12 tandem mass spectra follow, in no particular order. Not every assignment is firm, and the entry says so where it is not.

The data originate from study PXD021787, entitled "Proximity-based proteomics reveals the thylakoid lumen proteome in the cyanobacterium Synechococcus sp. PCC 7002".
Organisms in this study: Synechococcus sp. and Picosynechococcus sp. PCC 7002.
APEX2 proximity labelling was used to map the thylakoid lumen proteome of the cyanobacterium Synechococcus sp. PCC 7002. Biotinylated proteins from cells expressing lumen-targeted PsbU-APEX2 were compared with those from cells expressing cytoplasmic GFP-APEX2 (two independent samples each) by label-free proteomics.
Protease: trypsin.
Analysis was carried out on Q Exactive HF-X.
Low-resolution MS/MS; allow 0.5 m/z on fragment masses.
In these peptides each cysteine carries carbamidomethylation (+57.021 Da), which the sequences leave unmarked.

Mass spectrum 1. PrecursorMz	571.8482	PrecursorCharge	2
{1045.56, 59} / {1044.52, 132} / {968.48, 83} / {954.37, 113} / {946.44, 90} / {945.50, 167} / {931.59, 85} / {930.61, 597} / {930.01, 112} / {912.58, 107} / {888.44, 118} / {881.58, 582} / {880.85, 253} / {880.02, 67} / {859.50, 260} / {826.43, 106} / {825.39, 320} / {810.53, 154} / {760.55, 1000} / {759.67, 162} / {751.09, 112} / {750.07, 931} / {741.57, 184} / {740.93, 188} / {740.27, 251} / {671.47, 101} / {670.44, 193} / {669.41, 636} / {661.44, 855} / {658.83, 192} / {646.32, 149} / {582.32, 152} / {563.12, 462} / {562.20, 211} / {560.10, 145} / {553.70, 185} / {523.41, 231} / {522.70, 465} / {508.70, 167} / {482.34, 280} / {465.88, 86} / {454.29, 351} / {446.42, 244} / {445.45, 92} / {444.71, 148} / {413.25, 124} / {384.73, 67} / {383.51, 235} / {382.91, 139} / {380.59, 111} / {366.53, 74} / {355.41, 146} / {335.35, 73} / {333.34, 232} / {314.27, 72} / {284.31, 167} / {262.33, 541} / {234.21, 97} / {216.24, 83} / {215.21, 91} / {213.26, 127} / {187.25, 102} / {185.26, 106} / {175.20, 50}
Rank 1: IVGVISQIASR [good]; else IVGIVSQIASR [speculative]
These differ by one swap of neighbours.
Intensity explained: 32% | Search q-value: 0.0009 | Precursor neutral mass: 1141.682 Da
Assigned peaks for the leading candidate:
m/z 175.20: y1 +R
m/z 262.33: y2 +S
m/z 333.34: y3 +A
m/z 446.42: y4 +I
m/z 661.44: y6 +SQ
m/z 930.61: y9 +GVI
m/z 465.88: y9++
m/z 213.26: b2 +IV
m/z 482.34: b5 +GVI
m/z 810.53: b8 +SQI
m/z 881.58: b9 +A
m/z 968.48: b10 +S
m/z 912.58: y9-H2O
m/z 185.26: a2
m/z 563.12: p-H2O++
m/z 931.59: y9 M+1

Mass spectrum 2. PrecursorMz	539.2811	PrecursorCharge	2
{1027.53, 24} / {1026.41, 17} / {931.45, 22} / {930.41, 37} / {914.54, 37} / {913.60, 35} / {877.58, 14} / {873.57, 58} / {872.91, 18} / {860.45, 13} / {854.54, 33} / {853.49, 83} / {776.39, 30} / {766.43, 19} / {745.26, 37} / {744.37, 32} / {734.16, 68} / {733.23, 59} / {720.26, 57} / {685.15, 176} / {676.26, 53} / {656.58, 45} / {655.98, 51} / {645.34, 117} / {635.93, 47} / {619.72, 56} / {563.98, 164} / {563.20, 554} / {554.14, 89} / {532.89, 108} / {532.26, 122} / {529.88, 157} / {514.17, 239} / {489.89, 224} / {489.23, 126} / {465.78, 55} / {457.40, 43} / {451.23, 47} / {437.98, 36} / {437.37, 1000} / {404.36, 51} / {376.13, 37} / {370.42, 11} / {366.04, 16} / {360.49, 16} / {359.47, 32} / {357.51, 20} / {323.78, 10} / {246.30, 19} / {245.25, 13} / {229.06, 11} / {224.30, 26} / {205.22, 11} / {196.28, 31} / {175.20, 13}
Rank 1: FGPMLQWAK [firm]
Intensity explained: 34% | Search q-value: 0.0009 | Precursor neutral mass: 1076.548 Da
Assigned peaks:
m/z 404.36: y3 +WAK
m/z 532.26: y4 +Q
m/z 645.34: y5 +L
m/z 776.39: y6 +M
m/z 873.57: y7 +P
m/z 437.37: y7++
m/z 930.41: y8 +G
m/z 465.78: y8++
m/z 860.45: b7
m/z 914.54: b8-NH3

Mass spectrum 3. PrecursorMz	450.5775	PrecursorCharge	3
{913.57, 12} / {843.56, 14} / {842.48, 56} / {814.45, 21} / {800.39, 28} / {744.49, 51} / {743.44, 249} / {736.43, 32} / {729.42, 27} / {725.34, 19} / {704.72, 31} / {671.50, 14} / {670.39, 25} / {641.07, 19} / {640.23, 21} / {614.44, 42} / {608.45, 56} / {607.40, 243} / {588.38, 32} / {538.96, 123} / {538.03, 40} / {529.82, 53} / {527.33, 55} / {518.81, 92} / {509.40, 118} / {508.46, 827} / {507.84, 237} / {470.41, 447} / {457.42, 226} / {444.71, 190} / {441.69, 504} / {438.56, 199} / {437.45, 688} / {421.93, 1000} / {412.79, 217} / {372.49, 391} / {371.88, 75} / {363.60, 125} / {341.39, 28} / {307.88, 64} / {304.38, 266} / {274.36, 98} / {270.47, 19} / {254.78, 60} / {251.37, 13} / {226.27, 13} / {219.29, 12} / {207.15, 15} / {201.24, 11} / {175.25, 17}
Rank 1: LRQESEVAYVR [firm]
Intensity explained: 73% | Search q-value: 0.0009 | Precursor neutral mass: 1348.711 Da
Assigned peaks:
m/z 274.36: y2 +VR
m/z 437.45: y3 +Y
m/z 508.46: y4 +A
m/z 254.78: y4++
m/z 607.40: y5 +V
m/z 304.38: y5++
m/z 736.43: y6 +E
m/z 527.33: b4
m/z 614.44: b5 +S
m/z 307.88: b5++
m/z 743.44: b6 +E
m/z 372.49: b6++
m/z 842.48: b7 +V
m/z 421.93: b7++
m/z 913.57: b8 +A
m/z 457.42: b8++
m/z 538.96: b9++ +Y
m/z 588.38: b10++ +V
m/z 529.82: b9-H2O++
m/z 363.60: b6-H2O++ or b6-NH3++
m/z 444.71: p-H2O+++
m/z 438.56: y3 M+1
m/z 509.40: y4 M+1
m/z 608.45: y5 M+1
m/z 744.49: b6 M+1
m/z 843.56: b7 M+1

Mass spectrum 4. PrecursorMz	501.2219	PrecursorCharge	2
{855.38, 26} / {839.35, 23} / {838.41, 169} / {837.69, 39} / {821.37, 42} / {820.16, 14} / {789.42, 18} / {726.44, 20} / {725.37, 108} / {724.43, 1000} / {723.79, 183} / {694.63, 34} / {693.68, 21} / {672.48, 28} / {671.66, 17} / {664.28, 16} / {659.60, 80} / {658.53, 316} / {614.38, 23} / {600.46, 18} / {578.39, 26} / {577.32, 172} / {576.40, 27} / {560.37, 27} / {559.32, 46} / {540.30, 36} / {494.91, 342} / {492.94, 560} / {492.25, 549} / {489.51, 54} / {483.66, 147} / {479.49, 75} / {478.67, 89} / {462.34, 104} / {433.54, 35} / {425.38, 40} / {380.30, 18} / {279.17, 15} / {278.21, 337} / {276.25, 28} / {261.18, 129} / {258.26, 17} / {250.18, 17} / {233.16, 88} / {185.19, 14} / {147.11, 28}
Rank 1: YNFDWEK [firm]
Intensity explained: 55% | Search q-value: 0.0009 | Precursor neutral mass: 1000.429 Da
Assigned peaks:
m/z 147.11: y1 +K
m/z 276.25: y2 +E
m/z 462.34: y3 +W
m/z 577.32: y4 +D
m/z 724.43: y5 +F
m/z 838.41: y6 +N
m/z 278.21: b2 +YN
m/z 425.38: b3 +F
m/z 540.30: b4 +D
m/z 855.38: b6 +WE
m/z 559.32: y4-H2O
m/z 821.37: y6-NH3
m/z 261.18: b2-NH3
m/z 250.18: a2
m/z 492.25: p-H2O++
m/z 578.39: y4 M+1
m/z 725.37: y5 M+1
m/z 839.35: y6 M+1

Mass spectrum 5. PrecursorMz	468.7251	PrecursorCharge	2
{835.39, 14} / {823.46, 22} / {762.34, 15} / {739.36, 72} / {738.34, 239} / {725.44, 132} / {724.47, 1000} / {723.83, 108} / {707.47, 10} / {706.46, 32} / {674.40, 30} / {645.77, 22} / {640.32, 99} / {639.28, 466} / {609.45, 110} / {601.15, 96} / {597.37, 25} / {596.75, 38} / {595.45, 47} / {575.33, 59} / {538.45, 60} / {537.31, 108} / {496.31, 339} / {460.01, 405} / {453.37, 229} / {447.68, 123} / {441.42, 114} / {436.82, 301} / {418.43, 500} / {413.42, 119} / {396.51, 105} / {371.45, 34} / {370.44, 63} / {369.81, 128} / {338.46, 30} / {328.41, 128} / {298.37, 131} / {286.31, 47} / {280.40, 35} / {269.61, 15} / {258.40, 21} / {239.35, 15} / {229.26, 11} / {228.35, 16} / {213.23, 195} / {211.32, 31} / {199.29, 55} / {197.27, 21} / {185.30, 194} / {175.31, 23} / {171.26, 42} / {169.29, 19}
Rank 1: TPVWMM[Oxidation]R [fair]; else TPVWM[Oxidation]MR [speculative]
The fragments leave the site open.
Precursor neutral mass: 935.436 Da
Assigned peaks for the leading candidate:
m/z 175.31: y1 +R
m/z 453.37: y3 +MM[Oxidation]
m/z 639.28: y4 +W
m/z 738.34: y5 +V
m/z 369.81: y5++
m/z 418.43: y6++ +P
m/z 199.29: b2 +TP
m/z 298.37: b3 +V
m/z 762.34: b6 +WMM[Oxidation]
m/z 280.40: b3-H2O
m/z 597.37: b5-H2O
m/z 171.26: a2
m/z 460.01: p-H2O++
m/z 640.32: y4 M+1
m/z 739.36: y5 M+1

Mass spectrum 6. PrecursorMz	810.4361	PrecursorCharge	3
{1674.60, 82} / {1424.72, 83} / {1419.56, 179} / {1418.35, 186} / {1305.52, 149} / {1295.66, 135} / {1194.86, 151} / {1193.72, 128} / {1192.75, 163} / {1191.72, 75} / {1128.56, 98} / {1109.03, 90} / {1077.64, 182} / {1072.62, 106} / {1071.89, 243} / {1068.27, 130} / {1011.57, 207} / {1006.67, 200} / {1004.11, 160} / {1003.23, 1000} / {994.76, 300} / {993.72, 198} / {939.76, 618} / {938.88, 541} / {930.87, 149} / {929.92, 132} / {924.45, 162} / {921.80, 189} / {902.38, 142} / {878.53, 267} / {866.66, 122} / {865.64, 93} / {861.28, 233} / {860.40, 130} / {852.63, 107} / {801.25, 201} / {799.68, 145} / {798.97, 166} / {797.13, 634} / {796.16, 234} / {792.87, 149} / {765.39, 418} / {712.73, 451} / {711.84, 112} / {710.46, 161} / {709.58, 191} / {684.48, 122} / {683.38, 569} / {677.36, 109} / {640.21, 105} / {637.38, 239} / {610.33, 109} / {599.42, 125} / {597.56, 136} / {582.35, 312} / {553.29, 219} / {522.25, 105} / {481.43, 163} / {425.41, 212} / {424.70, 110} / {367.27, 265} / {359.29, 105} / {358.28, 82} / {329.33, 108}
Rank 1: [Gln->pyro-Glu]-QLAEQGVQEIILISQITTNYGK [firm]
Intensity explained: 37% | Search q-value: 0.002 | Precursor neutral mass: 2428.286 Da
Assigned peaks:
m/z 367.27: y3 +YGK
m/z 481.43: y4 +N
m/z 582.35: y5 +T
m/z 683.38: y6 +T
m/z 924.45: y8 +QI
m/z 1011.57: y9 +S
m/z 797.13: y14++
m/z 861.28: y15++ +Q
m/z 938.88: y17++ +GV
m/z 1003.23: y18++ +Q
m/z 553.29: b5
m/z 610.33: b6 +G
m/z 1192.75: b11
m/z 684.48: y6 M+1
m/z 1193.72: b11 M+1

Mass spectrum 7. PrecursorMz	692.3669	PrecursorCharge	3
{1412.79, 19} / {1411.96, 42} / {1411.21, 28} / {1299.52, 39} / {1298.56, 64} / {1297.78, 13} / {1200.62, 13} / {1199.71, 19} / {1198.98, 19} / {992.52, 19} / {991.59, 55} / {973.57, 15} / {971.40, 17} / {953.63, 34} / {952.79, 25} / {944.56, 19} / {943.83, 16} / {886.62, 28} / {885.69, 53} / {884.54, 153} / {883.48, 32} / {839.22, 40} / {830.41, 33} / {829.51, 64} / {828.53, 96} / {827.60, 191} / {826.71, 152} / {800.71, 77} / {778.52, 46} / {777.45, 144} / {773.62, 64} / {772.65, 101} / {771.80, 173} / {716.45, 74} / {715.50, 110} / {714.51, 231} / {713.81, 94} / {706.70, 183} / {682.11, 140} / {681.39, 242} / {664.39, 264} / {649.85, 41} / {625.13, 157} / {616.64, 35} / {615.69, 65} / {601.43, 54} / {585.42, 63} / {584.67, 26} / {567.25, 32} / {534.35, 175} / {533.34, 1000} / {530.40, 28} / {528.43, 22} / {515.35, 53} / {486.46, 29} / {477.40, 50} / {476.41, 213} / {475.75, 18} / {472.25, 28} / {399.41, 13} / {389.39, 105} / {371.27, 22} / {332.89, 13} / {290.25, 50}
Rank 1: VADIMAILGSIDVIMGSVDR [firm]
Intensity explained: 74% | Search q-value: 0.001 | Precursor neutral mass: 2074.079 Da
Assigned peaks:
m/z 290.25: y2 +DR
m/z 476.41: y4 +SV
m/z 533.34: y5 +G
m/z 664.39: y6 +M
m/z 777.45: y7 +I
m/z 991.59: y9 +DV
m/z 625.13: y12++ +GSI
m/z 681.39: y13++ +L
m/z 839.22: y16++ +MAI
m/z 530.40: b5
m/z 601.43: b6 +A
m/z 714.51: b7 +I
m/z 827.60: b8 +L
m/z 884.54: b9 +G
m/z 486.46: b10++ +S
m/z 1199.71: b12 +ID
m/z 649.85: b13++ +V
m/z 1411.96: b14 +I
m/z 706.70: b14++
m/z 771.80: b15++ +M
m/z 800.71: b16++ +G
m/z 515.35: y5-H2O
m/z 389.39: y3 or y7++
m/z 534.35: y5 M+1
m/z 715.50: b7 M+1
m/z 778.52: y7 M+1
m/z 828.53: b8 M+1
m/z 885.69: b9 M+1
m/z 992.52: y9 M+1
m/z 1200.62: b12 M+1
m/z 1412.79: b14 M+1

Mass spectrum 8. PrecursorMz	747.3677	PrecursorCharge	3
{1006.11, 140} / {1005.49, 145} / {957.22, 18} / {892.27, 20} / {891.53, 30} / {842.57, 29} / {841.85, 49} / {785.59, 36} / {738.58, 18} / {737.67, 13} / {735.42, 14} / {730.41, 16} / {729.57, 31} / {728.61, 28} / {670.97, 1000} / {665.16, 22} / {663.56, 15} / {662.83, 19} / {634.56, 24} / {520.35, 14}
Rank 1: TEPMVINMGPHHPSMHGVLR [good]
Intensity explained: 76% | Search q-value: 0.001 | Precursor neutral mass: 2239.081 Da
Assigned peaks:
m/z 634.56: y11++
m/z 728.61: y13++ +MG
m/z 841.85: y15++ +IN
m/z 891.53: y16++ +V
m/z 1005.49: y18++ +PM
m/z 670.97: y18+++

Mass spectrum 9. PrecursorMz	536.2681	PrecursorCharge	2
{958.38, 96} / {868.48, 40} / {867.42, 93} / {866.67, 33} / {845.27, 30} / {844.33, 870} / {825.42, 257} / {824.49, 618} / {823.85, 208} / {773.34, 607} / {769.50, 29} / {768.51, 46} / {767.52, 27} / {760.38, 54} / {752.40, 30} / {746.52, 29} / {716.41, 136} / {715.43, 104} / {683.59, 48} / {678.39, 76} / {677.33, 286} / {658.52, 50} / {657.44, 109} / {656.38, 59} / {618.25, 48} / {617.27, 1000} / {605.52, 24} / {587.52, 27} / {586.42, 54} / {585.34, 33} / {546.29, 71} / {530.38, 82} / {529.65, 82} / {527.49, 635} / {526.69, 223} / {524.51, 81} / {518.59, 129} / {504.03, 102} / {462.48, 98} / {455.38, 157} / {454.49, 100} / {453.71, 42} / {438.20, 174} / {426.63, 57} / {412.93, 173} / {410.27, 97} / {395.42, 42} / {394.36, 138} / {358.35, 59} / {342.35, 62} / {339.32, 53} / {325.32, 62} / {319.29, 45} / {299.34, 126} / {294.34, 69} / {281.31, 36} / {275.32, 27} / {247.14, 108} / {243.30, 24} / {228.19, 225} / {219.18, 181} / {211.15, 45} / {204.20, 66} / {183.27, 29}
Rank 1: INAGVYCFK [firm]
Intensity explained: 50% | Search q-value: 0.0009 | Precursor neutral mass: 1070.522 Da
Assigned peaks:
m/z 294.34: y2 +FK
m/z 454.49: y3 +C
m/z 617.27: y4 +Y
m/z 716.41: y5 +V
m/z 773.34: y6 +G
m/z 844.33: y7 +A
m/z 958.38: y8 +N
m/z 228.19: b2 +IN
m/z 299.34: b3 +A
m/z 455.38: b5 +GV
m/z 211.15: b2-NH3
m/z 281.31: b3-H2O
m/z 339.32: b4-NH3
m/z 438.20: b5-NH3
m/z 760.38: b7-H2O
m/z 527.49: p-H2O++
m/z 845.27: y7 M+1

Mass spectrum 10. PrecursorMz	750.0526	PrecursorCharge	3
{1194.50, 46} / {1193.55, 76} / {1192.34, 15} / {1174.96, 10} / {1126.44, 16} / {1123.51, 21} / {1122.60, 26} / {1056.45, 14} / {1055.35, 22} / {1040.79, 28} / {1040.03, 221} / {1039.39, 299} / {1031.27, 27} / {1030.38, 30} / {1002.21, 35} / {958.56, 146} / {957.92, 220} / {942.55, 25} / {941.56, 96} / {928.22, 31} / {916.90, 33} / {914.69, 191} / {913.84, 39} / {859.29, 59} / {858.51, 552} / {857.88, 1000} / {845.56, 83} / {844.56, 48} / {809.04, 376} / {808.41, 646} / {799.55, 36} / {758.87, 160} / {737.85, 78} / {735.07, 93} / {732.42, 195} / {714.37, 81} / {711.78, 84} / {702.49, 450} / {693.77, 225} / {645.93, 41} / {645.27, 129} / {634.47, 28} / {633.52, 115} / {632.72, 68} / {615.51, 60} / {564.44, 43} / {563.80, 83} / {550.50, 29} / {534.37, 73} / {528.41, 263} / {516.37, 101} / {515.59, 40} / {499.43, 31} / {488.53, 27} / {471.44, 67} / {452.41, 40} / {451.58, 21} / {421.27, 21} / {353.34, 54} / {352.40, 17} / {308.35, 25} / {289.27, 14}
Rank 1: GIYSLVVINYANPDMVGHTGK [firm]
Intensity explained: 62% | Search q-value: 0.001 | Precursor neutral mass: 2247.136 Da
Assigned peaks:
m/z 499.43: y5
m/z 844.56: y8 +DMV
m/z 941.56: y9 +P
m/z 528.41: y10++ +N
m/z 1126.44: y11 +A
m/z 563.80: y11++
m/z 702.49: y13++ +NY
m/z 758.87: y14++ +I
m/z 808.41: y15++ +V
m/z 857.88: y16++ +V
m/z 914.69: y17++ +L
m/z 957.92: y18++ +S
m/z 1039.39: y19++ +Y
m/z 421.27: b4
m/z 534.37: b5 +L
m/z 633.52: b6 +V
m/z 732.42: b7 +V
m/z 845.56: b8 +I
m/z 1122.60: b10 +NY
m/z 1193.55: b11 +A
m/z 516.37: b5-H2O
m/z 714.37: b7-H2O
m/z 645.27: y12++ or b12-H2O++
m/z 634.47: b6 M+1
m/z 1123.51: b10 M+1
m/z 1194.50: b11 M+1

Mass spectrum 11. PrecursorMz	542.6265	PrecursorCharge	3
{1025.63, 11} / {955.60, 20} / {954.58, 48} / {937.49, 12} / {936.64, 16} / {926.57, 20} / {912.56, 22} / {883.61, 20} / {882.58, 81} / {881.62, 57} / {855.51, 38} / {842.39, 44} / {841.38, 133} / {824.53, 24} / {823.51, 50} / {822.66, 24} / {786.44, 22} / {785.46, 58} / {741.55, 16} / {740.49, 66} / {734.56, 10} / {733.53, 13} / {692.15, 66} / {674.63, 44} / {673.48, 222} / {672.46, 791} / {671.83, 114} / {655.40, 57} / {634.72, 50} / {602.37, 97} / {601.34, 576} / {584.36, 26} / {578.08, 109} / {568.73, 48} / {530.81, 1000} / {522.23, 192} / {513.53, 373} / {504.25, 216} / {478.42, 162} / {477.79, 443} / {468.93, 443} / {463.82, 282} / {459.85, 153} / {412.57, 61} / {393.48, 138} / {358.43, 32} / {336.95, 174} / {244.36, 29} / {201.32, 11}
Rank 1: VFAHALTTLAENNPK [firm]
Intensity explained: 60% | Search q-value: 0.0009 | Precursor neutral mass: 1624.858 Da
Assigned peaks:
m/z 601.34: y5
m/z 672.46: y6 +A
m/z 336.95: y6++
m/z 785.46: y7 +L
m/z 393.48: y7++
m/z 740.49: b7
m/z 841.38: b8 +T
m/z 954.58: b9 +L
m/z 477.79: b9++
m/z 1025.63: b10 +A
m/z 513.53: b10++
m/z 578.08: b11++ +E
m/z 634.72: b12++ +N
m/z 692.15: b13++ +N
m/z 584.36: y5-NH3
m/z 823.51: b8-H2O
m/z 468.93: b9-H2O++
m/z 602.37: y5 M+1
m/z 673.48: y6 M+1
m/z 741.55: b7 M+1
m/z 786.44: y7 M+1
m/z 824.53: b8-H2O M+1
m/z 842.39: b8 M+1
m/z 955.60: b9 M+1

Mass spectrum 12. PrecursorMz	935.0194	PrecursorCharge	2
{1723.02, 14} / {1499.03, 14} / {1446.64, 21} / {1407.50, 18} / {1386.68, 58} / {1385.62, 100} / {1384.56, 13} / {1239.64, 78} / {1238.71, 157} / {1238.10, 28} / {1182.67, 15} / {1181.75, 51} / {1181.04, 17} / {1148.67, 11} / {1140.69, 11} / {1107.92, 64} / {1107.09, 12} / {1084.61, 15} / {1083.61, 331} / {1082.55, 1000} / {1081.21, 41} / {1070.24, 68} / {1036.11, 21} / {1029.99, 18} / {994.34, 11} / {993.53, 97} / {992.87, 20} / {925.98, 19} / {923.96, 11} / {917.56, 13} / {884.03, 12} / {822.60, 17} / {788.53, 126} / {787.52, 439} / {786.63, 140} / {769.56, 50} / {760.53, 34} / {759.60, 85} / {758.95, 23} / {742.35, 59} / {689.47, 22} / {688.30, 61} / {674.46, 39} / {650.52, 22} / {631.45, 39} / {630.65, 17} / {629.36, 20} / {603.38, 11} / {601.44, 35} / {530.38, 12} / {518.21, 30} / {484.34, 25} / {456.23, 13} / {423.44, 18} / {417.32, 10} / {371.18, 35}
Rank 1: AWLIFGVPYTANILYK [firm]
Intensity explained: 73% | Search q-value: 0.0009 | Precursor neutral mass: 1868.024 Da
Assigned peaks:
m/z 650.52: y5
m/z 1082.55: y9
m/z 1181.75: y10 +V
m/z 1238.71: y11 +G
m/z 1385.62: y12 +F
m/z 371.18: b3 +AWL
m/z 484.34: b4 +I
m/z 631.45: b5 +F
m/z 688.30: b6 +G
m/z 787.52: b7 +V
m/z 1446.64: b13
m/z 518.21: y4-H2O
m/z 769.56: b7-H2O
m/z 759.60: a7
m/z 689.47: b6 M+1
m/z 788.53: b7 M+1
m/z 1083.61: y9 M+1
m/z 1182.67: y10 M+1
m/z 1239.64: y11 M+1
m/z 1386.68: y12 M+1